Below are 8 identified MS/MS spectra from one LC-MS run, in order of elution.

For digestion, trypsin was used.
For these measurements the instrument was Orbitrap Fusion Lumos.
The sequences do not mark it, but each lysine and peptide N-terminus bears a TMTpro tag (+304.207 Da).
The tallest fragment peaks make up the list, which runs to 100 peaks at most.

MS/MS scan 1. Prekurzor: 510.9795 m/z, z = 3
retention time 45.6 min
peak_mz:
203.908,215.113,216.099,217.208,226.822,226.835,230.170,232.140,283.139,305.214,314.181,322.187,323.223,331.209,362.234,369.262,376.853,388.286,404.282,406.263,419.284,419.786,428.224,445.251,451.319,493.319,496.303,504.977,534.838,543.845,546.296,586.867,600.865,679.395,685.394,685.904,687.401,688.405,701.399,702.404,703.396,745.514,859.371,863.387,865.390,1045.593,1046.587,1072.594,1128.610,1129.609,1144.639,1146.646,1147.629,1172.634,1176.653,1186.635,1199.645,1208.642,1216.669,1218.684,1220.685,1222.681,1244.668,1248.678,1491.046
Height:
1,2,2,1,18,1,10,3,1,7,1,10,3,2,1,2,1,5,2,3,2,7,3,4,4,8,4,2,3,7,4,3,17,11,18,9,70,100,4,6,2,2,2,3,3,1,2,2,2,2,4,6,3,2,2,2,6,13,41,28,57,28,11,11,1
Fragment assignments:
m/z 232.140: y2 +GR
m/z 331.209: y3 +V
m/z 445.251: y4 +N
m/z 546.296: y5 +T
m/z 406.263: b1 +T
m/z 419.786: b2^2 +K
m/z 493.319: b3^2 +F
m/z 543.845: b4^2 +T
m/z 600.865: b5^2 +N
m/z 215.113: y2-NH3
m/z 314.181: y3-NH3
m/z 428.224: y4-NH3
m/z 534.838: b4-H2O^2
m/z 504.977: precursor-H2O^3
m/z 305.214: whole tag
Top hit: TKFTNVGR
Match confidence: 0.90

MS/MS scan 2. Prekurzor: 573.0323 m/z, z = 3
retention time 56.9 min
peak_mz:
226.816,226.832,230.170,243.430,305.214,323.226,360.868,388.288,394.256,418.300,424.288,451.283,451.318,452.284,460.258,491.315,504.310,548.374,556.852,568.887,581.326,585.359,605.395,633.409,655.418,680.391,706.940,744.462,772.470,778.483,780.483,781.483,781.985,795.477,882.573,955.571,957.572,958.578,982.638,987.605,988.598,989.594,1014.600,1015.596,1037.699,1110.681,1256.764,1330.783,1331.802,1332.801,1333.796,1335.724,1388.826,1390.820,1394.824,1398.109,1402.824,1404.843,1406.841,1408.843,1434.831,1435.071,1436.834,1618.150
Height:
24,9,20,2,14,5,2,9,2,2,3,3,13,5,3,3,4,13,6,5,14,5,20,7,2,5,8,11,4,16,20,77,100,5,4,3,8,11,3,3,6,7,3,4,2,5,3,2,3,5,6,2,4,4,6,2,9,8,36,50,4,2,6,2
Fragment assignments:
m/z 451.318: y1 +K
m/z 548.374: y2 +P
m/z 605.395: y3 +G
m/z 1037.699: y4 +K
m/z 568.887: y5^2 +V
m/z 633.409: y6^2 +E
m/z 452.284: b1 +F
m/z 581.326: b2 +E
m/z 680.391: b3 +V
m/z 556.852: b4^2 +K
m/z 585.359: b5^2 +G
m/z 424.288: a1
m/z 305.214: whole tag
Top hit: FEVKGPK
Match confidence: 0.90

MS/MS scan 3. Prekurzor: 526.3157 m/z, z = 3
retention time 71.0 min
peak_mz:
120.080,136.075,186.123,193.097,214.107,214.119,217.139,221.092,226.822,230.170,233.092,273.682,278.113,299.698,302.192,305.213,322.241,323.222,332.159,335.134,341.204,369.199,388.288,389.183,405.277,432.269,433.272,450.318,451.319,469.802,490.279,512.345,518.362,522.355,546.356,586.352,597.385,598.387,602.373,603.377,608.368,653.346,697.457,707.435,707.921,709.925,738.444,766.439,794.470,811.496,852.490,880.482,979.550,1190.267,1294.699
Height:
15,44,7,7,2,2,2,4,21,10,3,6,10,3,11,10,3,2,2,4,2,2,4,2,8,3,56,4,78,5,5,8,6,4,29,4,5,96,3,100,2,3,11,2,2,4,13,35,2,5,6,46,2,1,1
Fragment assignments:
m/z 451.319: y1 +K
m/z 598.387: y2 +F
m/z 299.698: y2^2
m/z 697.457: y3 +V
m/z 811.496: y4 +N
m/z 433.272: b1 +Q
m/z 546.356: b2 +L
m/z 603.377: b3 +G
m/z 766.439: b4 +Y
m/z 880.482: b5 +N
m/z 979.550: b6 +V
m/z 794.470: y4-NH3
m/z 586.352: b3-NH3
m/z 405.277: a1
m/z 518.362: a2
m/z 738.444: a4
m/z 852.490: a5
m/z 186.123: internal-NV-CO
m/z 193.097: internal-GY-CO
m/z 214.119: internal-NV
m/z 221.092: internal-GY
m/z 278.113: internal-YN
m/z 335.134: internal-GYN
m/z 120.080: immonium F
m/z 136.075: immonium Y
m/z 305.213: whole tag
Top hit: QLGYNVFK
Match confidence: 0.99

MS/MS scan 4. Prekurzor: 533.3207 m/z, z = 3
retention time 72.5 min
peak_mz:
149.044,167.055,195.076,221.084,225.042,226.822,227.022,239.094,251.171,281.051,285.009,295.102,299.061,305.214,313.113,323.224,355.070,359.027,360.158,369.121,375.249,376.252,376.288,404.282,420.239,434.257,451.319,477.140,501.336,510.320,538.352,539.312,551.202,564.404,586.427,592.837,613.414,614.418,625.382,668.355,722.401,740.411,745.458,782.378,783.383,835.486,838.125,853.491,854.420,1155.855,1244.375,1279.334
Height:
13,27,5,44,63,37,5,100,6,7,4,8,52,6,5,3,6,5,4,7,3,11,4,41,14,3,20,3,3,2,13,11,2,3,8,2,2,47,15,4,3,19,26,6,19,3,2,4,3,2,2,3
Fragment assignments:
m/z 451.319: y1 +K
m/z 538.352: y2 +S
m/z 625.382: y3 +S
m/z 740.411: y4 +D
m/z 853.491: y5 +I
m/z 404.282: b1 +V
m/z 501.336: b2 +P
m/z 614.418: b3 +I
m/z 745.458: b4 +M
m/z 722.401: y4-H2O
m/z 835.486: y5-H2O
m/z 376.288: a1
m/z 586.427: a3
m/z 360.158: internal-MID
m/z 305.214: whole tag
Top hit: VPIMIDSSK
Match confidence: 0.99

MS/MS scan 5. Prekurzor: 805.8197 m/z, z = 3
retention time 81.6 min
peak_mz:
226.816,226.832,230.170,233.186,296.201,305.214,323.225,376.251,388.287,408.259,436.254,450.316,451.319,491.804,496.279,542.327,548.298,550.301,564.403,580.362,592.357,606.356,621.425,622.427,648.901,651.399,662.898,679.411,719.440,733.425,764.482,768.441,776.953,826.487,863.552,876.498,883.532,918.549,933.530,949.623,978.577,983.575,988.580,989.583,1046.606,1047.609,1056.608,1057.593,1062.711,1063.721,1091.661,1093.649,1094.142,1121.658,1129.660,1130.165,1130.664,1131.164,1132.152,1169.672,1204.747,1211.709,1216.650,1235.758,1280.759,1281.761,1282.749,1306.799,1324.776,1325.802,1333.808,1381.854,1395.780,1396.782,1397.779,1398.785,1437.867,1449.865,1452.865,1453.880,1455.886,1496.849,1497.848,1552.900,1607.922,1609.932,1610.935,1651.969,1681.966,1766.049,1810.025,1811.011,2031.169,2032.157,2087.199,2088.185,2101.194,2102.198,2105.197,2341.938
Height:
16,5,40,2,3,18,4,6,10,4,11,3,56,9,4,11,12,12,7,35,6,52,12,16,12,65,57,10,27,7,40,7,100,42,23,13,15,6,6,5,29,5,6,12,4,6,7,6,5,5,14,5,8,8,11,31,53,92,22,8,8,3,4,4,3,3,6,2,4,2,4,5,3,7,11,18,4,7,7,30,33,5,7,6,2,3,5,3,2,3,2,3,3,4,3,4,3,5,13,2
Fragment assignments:
m/z 451.319: y1 +K
m/z 580.362: y2 +E
m/z 651.399: y3 +A
m/z 764.482: y4 +I
m/z 863.552: y5 +V
m/z 978.577: y6 +D
m/z 1091.661: y7 +I
m/z 1204.747: y8 +L
m/z 436.254: b1 +M
m/z 550.301: b2 +N
m/z 491.804: b3^2 +K
m/z 542.327: b4^2 +T
m/z 1211.709: b5 +Q
m/z 606.356: b5^2
m/z 662.898: b6^2 +L
m/z 1437.867: b7 +I
m/z 719.440: b7^2
m/z 1552.900: b8 +D
m/z 776.953: b8^2
m/z 1651.969: b9 +V
m/z 826.487: b9^2
m/z 918.549: b11^2 +IA
m/z 768.441: b8-NH3^2
m/z 408.259: a1
m/z 305.214: whole tag
Top hit: MNKTQLIDVIAEK
Match confidence: 0.99

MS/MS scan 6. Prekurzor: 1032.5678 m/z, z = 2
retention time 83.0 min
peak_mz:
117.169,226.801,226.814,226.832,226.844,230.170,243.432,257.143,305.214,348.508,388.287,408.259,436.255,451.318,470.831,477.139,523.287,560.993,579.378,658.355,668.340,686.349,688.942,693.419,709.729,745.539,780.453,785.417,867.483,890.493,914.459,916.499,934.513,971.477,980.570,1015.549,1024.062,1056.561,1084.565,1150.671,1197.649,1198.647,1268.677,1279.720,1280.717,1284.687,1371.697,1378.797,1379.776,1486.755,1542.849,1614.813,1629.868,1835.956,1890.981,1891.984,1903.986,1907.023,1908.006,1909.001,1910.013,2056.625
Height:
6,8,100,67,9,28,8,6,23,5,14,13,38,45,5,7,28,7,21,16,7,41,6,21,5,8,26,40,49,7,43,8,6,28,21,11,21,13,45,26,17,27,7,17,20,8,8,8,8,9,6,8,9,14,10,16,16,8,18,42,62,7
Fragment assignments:
m/z 451.318: y1 +K
m/z 579.378: y2 +Q
m/z 693.419: y3 +N
m/z 780.453: y4 +S
m/z 867.483: y5 +S
m/z 980.570: y6 +L
m/z 1150.671: y8 +GL
m/z 1279.720: y9 +E
m/z 1378.797: y10 +V
m/z 436.255: b1 +M
m/z 523.287: b2 +S
m/z 686.349: b3 +Y
m/z 785.417: b4 +V
m/z 914.459: b5 +E
m/z 971.477: b6 +G
m/z 1084.565: b7 +L
m/z 1197.649: b8 +L
m/z 1284.687: b9 +S
m/z 668.340: b3-H2O
m/z 408.259: a1
m/z 658.355: a3
m/z 1024.062: precursor-NH3^2
m/z 305.214: whole tag
m/z 1280.717: y9 iso1
Top hit: MSYVEGLLSSNQK
Match confidence: 0.99

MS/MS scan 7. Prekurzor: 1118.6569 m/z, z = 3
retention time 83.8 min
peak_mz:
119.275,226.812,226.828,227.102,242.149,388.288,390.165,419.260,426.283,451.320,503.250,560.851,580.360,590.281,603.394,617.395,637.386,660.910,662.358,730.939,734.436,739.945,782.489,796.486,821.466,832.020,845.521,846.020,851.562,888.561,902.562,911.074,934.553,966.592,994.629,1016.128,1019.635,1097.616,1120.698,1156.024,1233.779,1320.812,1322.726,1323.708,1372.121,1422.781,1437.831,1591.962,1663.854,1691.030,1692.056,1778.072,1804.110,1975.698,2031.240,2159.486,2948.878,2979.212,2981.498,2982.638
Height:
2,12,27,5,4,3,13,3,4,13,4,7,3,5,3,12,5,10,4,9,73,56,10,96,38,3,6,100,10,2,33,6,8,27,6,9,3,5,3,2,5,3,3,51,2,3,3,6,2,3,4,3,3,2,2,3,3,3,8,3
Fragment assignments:
m/z 451.320: y1 +K
m/z 580.360: y2 +E
m/z 637.386: y3 +G
m/z 734.436: y4 +P
m/z 821.466: y5 +S
m/z 934.553: y6 +L
m/z 1097.616: y7 +Y
m/z 1323.708: y9 +PE
m/z 662.358: y9^2
m/z 1422.781: y10 +V
m/z 419.260: b1 +N
m/z 851.562: b2 +K
m/z 426.283: b2^2
m/z 1120.698: b5 +PAT
m/z 560.851: b5^2
m/z 1233.779: b6 +L
m/z 617.395: b6^2
m/z 1320.812: b7 +S
m/z 660.910: b7^2
m/z 739.945: b9^2 +TG
m/z 1591.962: b10 +L
m/z 796.486: b10^2
m/z 1691.030: b11 +V
m/z 846.020: b11^2
m/z 1804.110: b12 +I
m/z 902.562: b12^2
m/z 966.592: b13^2 +Q
m/z 2031.240: b14 +V
m/z 1016.128: b14^2
m/z 730.939: b9-H2O^2
m/z 227.102: internal-PE
m/z 242.149: internal-IQ
m/z 390.165: internal-PEY
m/z 503.250: internal-PEYL
m/z 590.281: internal-PEYLS
Top hit: NKPATLSTGLVIQVPEYLSPGEK
Match confidence: 0.99

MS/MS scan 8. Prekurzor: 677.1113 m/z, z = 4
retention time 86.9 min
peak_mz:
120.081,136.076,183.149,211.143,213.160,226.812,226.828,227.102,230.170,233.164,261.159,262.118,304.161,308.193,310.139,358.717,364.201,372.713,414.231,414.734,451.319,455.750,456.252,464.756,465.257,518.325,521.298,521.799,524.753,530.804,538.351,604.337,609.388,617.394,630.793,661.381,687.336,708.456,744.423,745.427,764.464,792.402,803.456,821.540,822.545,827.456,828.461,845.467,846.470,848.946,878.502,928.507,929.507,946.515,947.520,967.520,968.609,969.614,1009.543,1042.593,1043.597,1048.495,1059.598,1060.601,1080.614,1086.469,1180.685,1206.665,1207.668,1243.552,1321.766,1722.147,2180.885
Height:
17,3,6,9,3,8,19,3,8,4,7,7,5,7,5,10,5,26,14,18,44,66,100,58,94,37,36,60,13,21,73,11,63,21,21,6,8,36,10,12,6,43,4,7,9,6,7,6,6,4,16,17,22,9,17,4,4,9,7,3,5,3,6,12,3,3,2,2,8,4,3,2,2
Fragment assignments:
m/z 304.161: y2 +ER
m/z 1048.495: y9
m/z 524.753: y9^2
m/z 630.793: y11^2 +PD
m/z 687.336: y12^2 +L
m/z 792.402: y14^2 +PL
m/z 848.946: y15^2 +L
m/z 617.394: b3 +QLA
m/z 764.464: b4 +F
m/z 878.502: b5 +N
m/z 1009.543: b6 +M
m/z 1243.552: y11-NH3
m/z 120.081: immonium F
Top hit: QLAFNMLPLLPDSEGSVREER
Match confidence: 0.90
Probably co-isolated: VNPETTLFLVASK [z=3] - y1 451.319, b2 518.325, y2 538.351, y3 609.388, y4 708.456, b4 744.423, y5 821.540, b5 845.467, b6 946.515, y6 968.609, b7 1059.598, b8 1206.665